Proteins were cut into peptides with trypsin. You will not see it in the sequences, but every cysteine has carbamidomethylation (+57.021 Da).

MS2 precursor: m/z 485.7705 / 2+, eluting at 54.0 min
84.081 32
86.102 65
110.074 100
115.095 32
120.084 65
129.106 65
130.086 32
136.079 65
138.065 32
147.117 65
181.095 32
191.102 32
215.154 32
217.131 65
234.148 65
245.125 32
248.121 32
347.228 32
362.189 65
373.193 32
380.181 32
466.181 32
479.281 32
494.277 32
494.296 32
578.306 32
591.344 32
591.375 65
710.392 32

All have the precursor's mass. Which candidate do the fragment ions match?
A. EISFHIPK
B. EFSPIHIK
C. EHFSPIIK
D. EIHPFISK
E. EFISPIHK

D
Count the b and y ions that match: 2 for A, 1 for B, 1 for C, 6 for D and 2 for E.

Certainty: very strong
Peak annotations: y1 = 147.117, y2 = 234.148, y3 = 347.228, y4 = 494.296, y5 = 591.344, b3 = 380.181, y1-NH3 = 130.086, y6-H2O = 710.392, b3-H2O = 362.189, Imm-K-NH3 = 84.081, Imm-H = 110.074